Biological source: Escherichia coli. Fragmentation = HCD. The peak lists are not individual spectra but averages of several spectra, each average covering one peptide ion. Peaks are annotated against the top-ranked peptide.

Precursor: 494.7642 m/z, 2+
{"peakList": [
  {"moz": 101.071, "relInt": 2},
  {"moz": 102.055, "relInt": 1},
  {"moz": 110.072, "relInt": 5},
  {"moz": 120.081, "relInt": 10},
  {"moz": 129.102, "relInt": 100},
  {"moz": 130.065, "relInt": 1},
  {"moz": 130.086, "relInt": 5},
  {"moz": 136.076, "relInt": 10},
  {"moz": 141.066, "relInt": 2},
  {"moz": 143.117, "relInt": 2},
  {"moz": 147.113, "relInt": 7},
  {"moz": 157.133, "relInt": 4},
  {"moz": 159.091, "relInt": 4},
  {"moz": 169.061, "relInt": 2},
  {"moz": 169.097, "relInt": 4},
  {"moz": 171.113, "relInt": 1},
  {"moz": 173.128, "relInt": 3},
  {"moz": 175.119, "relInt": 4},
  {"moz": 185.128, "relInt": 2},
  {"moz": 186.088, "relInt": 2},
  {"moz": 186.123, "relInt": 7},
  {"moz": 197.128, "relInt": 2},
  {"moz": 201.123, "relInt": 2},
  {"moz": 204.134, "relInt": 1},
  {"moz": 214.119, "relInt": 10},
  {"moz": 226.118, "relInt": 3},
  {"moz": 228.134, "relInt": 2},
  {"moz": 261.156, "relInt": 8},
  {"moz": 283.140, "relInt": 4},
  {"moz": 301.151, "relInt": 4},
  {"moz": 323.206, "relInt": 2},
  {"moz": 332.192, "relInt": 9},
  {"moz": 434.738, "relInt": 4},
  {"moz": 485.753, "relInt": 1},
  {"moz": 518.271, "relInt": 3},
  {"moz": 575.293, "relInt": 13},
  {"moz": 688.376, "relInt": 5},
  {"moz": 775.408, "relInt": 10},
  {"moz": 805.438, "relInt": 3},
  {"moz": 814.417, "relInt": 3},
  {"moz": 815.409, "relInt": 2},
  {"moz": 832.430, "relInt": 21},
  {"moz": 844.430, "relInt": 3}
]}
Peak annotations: y1 +K = 147.113; y2 +N = 261.156; y3 +A = 332.192; y4 +W = 518.271; y5 +G = 575.293; y6 +L = 688.376; y7 +S = 775.408; y8 +G = 832.430; b2 +(+57.02)-VG = 214.119; b3 +S = 301.151; y1-NH3 = 130.086; y8-H2O = 814.417; y8-NH3 = 815.409; b3-H2O = 283.140; a1 = 129.102; a2 = 186.123; parent-H2O²⁺ = 485.753; internal LG-CO = 143.117; internal LG = 171.113; internal SL-CO = 173.128; internal AN = 186.088; internal SL = 201.123; imm. W = 159.091
Putative IDs:
1. (+57.02)-VGSLGWANK: confident, 99%
Modified residues: carbamidomethylation on the N-terminus; Chemical formula: C44H69N13O13; Intensity explained: 78%; From protein: Outer membrane porin C (ompC, P06996); Organism: Escherichia coli